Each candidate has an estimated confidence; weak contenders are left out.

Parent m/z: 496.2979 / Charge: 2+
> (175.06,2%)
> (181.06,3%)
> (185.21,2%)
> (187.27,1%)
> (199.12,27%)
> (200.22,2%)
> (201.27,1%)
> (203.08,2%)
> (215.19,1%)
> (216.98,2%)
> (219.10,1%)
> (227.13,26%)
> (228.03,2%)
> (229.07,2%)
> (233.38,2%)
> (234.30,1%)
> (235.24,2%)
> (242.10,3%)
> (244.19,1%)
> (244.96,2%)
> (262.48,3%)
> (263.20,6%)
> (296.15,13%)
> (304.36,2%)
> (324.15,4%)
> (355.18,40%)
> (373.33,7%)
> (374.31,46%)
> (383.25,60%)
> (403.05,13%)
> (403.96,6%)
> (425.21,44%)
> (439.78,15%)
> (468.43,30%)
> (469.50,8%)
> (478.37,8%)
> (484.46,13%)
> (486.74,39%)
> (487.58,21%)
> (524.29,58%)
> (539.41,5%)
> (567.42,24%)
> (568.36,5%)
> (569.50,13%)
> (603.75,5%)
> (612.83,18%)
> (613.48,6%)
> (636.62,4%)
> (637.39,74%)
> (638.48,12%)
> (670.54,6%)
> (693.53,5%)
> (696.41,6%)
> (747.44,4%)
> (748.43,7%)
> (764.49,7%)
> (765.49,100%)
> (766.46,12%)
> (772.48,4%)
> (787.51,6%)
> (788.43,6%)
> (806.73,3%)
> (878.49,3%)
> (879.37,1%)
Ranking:
1. LLQLVEDR(+6), 0.99
Error: +0.7 ppm
Intensity explained: 67%
Backbone bonds with an ion: 7 of 7
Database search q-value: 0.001
Organism: Homo sapiens
Observed mass: 990.581 Da
Ion assignments: [(181.06, "y1"), (296.15, "y2"), (425.21, "y3"), (524.29, "y4"), (637.39, "y5"), (765.49, "y6"), (383.25, "y6 2+"), (878.49, "y7"), (439.78, "y7 2+"), (227.13, "b2"), (355.18, "b3"), (468.43, "b4"), (567.42, "b5"), (696.41, "b6"), (747.44, "y6-H2O"), (748.43, "y6-NH3"), (199.12, "a2"), (539.41, "a5"), (469.50, "b4 isotope"), (568.36, "b5 isotope"), (638.48, "y5 isotope"), (766.46, "y6 isotope"), (879.37, "y7 isotope")]

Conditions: Sample origin: Homo sapiens. Conditions of this sample: strain: Flp-In T-REx 293; material: cells; time: 3 h induction. Proteolysis was carried out with trypsin. Acquisition was done on LTQ Orbitrap Elite. Low-resolution MS/MS; allow 0.5 m/z on fragment masses.